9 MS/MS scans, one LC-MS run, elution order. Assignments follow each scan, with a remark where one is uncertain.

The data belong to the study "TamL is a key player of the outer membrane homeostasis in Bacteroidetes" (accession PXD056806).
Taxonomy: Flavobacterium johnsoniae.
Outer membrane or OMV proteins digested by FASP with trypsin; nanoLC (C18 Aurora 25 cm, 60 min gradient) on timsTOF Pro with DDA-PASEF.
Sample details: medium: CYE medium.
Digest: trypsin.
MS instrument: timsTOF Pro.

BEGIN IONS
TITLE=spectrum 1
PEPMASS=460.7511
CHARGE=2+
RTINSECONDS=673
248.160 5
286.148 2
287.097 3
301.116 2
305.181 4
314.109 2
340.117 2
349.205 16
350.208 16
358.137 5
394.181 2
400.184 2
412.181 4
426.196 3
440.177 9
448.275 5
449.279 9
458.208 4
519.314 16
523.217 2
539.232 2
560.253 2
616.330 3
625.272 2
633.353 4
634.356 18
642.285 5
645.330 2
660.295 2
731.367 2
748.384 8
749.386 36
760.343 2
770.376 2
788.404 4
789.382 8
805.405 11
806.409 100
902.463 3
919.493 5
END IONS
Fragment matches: -
Best match: not identified

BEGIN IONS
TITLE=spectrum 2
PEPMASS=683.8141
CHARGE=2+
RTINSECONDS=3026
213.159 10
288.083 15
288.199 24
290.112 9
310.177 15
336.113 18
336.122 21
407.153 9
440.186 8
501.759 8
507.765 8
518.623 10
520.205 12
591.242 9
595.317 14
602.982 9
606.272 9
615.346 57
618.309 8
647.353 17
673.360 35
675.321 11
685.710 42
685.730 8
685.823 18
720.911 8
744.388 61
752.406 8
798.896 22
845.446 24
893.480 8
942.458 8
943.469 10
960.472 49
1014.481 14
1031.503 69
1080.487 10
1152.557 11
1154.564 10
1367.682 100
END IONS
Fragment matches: -
Best match: not identified

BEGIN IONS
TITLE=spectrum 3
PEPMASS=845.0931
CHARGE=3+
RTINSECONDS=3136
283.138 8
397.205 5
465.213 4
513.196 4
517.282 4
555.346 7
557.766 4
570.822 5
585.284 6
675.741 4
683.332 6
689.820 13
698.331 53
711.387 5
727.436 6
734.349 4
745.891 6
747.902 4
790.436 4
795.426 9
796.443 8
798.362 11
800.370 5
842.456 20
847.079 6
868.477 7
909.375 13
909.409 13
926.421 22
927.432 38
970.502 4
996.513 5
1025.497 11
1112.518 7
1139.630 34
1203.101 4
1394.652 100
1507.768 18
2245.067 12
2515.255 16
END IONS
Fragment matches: -
Best match: none found

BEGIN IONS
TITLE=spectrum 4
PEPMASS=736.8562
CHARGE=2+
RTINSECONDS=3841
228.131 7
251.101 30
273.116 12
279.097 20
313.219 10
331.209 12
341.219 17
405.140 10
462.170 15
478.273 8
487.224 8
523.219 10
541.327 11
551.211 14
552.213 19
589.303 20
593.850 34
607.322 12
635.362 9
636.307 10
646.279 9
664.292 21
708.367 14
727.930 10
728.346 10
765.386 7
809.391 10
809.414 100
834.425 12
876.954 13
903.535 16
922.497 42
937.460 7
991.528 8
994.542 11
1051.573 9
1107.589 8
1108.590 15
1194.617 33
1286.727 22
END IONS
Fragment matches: -
Best match: not identified

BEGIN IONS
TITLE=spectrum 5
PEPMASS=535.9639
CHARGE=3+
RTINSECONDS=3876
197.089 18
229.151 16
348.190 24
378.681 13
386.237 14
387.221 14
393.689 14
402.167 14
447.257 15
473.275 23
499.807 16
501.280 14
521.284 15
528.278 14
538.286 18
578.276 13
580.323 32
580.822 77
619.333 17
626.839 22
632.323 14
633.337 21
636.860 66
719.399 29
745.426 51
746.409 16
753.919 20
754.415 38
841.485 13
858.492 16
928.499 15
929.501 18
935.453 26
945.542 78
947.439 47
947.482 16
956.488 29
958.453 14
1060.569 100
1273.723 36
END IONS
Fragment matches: -
Best match: unknown

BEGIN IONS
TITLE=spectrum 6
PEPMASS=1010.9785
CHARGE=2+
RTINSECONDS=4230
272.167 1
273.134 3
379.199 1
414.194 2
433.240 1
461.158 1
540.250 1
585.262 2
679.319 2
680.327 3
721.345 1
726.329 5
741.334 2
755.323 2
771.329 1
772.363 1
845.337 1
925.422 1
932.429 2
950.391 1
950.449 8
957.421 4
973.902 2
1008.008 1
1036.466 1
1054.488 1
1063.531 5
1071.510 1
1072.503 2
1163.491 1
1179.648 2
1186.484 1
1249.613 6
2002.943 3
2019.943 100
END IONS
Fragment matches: -
Best match: unassigned
Some peaks fit a peptide that may have been co-isolated: IGENGNWWIDGVDTGTSAK/2 at m/z 1010.48, with 585.26 b6, 950.45 y10, 957.42 b8, 1063.53 y11, 1249.61 y12

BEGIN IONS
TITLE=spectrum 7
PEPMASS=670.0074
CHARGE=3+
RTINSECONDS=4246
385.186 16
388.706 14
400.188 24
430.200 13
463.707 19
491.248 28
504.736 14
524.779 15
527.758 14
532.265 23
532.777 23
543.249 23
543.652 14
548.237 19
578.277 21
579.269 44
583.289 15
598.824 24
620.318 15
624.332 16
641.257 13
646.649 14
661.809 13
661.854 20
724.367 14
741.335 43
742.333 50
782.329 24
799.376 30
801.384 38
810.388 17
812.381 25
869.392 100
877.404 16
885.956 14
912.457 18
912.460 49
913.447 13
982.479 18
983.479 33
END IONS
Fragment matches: -
Best match: unidentified

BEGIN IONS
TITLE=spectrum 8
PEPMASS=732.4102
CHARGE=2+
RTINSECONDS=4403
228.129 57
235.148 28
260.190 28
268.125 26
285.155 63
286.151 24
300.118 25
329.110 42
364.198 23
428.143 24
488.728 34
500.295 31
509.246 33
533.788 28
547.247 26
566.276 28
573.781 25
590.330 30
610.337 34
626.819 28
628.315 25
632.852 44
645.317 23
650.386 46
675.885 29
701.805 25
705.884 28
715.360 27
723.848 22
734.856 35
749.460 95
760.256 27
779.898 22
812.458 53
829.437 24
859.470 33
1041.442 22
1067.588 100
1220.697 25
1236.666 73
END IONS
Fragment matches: -
Best match: not identified

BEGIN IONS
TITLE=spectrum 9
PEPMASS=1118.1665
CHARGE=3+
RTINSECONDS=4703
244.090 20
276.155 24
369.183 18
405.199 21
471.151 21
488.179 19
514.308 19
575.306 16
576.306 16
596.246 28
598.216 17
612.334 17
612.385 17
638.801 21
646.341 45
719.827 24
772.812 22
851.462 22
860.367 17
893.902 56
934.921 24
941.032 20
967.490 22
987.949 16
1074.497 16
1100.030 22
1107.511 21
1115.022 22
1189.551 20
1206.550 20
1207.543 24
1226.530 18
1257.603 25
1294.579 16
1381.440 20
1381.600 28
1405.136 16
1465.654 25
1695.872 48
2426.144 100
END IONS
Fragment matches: -
Best match: no confident match